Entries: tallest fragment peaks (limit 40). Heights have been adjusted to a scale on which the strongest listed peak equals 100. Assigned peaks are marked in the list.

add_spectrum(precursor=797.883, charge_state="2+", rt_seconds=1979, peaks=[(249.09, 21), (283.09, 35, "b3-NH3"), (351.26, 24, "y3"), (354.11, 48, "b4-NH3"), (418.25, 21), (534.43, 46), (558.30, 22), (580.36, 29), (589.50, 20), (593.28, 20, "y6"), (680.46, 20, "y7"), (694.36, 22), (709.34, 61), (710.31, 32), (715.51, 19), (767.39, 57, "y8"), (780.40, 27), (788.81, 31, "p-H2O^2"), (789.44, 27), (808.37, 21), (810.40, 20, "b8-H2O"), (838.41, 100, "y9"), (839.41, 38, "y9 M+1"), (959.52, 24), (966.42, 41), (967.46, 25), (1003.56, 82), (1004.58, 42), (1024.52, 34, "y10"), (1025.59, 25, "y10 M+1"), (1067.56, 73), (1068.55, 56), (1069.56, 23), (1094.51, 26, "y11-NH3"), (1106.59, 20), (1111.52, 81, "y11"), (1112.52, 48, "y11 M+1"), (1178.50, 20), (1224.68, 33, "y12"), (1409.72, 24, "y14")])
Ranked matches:
1. QGNALSWASSGGQGFK (prob. 99%)
Modified residues: none
Chemical formula: C69H103N21O23
Monoisotopic mass: 1593.7536 Da
Matched intensity: 46%
Backbone bonds with an ion: 9 of 15
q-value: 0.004
Precursor neutral mass: 1593.751 Da
Order taken from the database: Q1-G2, N3-A4, G11-Q13, G14-K16

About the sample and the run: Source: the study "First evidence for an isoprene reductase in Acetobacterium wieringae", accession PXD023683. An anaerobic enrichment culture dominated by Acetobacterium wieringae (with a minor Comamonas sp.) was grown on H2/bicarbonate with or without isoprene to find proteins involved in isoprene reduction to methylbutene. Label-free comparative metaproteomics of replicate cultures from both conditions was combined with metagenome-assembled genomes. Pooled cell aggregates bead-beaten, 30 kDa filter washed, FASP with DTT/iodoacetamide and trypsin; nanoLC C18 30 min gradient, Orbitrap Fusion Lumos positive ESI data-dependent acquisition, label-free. Proteins were digested with trypsin. The fragmentation method was HCD, and the measurements were made on Orbitrap Fusion Lumos. MS2 resolution: low (0.5 m/z tolerance).